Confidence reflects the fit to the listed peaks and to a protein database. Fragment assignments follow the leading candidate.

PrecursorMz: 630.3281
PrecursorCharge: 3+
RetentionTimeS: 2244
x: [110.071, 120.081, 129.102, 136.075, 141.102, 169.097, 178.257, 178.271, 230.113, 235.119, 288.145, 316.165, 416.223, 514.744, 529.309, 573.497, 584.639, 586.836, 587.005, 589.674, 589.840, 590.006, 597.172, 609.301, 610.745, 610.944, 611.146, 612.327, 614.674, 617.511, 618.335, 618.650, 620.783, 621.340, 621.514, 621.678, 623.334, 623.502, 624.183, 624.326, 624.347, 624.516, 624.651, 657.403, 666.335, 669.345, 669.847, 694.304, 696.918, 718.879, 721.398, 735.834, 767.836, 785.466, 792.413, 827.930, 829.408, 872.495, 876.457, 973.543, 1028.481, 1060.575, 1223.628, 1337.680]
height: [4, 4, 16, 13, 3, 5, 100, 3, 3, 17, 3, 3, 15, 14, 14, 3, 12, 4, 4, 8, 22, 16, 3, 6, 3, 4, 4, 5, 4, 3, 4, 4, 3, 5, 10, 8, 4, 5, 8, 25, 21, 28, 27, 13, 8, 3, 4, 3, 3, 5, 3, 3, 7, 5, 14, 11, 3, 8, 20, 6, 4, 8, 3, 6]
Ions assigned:
416.22,y4
529.31,y5
657.40,y6
785.47,y7
872.50,y8
973.54,y9
1060.58,y10
1223.63,y11
612.33,y11(2+)
1337.68,y12
669.35,y12(2+)
718.88,y13(2+)
792.41,y14(2+)
827.93,y15(2+)
876.46,y16(2+)
584.64,y16(3+)
235.12,b2
666.34,b6
288.15,b3-H2O
624.33,parent-H2O(3+)
624.65,parent-NH3(3+)
316.17,int(PAF)
110.07,Imm-H
120.08,Imm-F
136.08,Imm-Y
669.85,y12(2+)+i
First choice: HPAFVNYSTSQKISRPG
Confidence in the match: almost certain, 99%
Modified residues: none
Chemical formula: C84H129N25O25
Calculated monoisotopic mass: 1887.9591 Da
Mass error: +1.8 ppm
Cleavages seen: 13 of 16
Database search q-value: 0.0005
Protein: Heterogeneous nuclear ribonucleoprotein L (HNRNPL, P14866)
Organism: Homo sapiens
Neutral mass: 1887.962 Da

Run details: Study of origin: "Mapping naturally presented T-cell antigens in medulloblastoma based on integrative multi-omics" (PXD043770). This one is from Homo sapiens. Sample conditions: material: brain tumor tissue; clinical group: medulloblastoma; extract: HLA class II immunoprecipitation (Tü39 and L243). Enzyme: none (no digestion step). These are HCD spectra acquired on Orbitrap Fusion Lumos.